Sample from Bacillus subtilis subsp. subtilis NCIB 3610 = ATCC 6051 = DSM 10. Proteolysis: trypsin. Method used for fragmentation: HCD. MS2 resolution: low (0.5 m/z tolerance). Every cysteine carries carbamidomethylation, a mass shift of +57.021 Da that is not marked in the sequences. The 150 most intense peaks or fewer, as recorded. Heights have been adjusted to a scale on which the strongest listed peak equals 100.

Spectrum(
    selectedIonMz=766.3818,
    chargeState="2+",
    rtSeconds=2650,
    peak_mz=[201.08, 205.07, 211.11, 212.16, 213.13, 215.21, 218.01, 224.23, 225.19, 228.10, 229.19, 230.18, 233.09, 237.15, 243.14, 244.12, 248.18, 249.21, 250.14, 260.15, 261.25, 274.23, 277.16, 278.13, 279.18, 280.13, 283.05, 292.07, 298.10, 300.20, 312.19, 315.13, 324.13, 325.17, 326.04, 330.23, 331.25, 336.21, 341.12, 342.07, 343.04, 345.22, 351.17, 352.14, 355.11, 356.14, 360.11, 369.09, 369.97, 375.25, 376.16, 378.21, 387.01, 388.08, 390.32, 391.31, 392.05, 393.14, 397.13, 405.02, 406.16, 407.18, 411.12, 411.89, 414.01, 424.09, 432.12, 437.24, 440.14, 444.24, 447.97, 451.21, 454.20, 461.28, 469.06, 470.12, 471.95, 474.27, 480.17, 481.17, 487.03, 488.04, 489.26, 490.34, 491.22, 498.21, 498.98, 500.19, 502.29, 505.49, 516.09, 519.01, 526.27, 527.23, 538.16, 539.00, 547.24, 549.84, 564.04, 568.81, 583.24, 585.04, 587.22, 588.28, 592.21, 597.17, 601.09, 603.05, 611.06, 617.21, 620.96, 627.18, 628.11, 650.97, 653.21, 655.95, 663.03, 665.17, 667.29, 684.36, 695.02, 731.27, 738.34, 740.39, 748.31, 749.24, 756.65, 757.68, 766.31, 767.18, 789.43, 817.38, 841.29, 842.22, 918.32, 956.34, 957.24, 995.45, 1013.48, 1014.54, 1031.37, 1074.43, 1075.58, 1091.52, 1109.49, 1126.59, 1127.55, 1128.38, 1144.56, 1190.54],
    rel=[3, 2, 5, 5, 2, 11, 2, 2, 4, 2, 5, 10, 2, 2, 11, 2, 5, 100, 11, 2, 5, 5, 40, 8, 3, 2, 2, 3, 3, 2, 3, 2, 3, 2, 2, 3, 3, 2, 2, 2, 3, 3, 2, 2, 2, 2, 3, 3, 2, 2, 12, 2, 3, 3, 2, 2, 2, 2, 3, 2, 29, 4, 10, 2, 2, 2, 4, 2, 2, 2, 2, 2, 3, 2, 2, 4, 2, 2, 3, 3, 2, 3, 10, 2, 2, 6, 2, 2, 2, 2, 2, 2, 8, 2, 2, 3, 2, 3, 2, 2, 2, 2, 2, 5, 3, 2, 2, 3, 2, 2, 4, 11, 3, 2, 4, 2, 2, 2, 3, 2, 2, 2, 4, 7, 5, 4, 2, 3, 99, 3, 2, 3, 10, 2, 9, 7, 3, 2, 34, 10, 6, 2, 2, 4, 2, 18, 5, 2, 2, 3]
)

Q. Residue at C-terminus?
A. K, that is, lysine.

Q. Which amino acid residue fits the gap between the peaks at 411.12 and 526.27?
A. Peak-to-peak difference 115.15; matches aspartate (D), residue mass 115.03.

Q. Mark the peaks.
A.
m/z 230.18: y2-H2O
m/z 248.18: y2
m/z 249.21: a2
m/z 277.16: b2
m/z 378.21: a3
m/z 406.16: b3
m/z 407.18: b3 isotope
m/z 411.12: y3
m/z 526.27: y4
m/z 527.23: y4 isotope
m/z 627.18: y5
m/z 628.11: y5 isotope
m/z 740.39: y6
m/z 841.29: y7
m/z 842.22: y7 isotope
m/z 995.45: y9-H2O
m/z 1013.48: y9
m/z 1014.54: y9 isotope
m/z 1126.59: y10
m/z 1127.55: y10 isotope

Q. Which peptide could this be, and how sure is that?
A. YIEIGDTLTDYTK (99%)

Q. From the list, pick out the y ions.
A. y2, y3, y4, y5, y6, y7, y9 and y10.

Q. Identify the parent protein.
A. Uncharacterized lipoprotein YvzJ (yvzJ, C0H3R7), residues 25 to 37.

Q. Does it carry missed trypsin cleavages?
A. None were missed.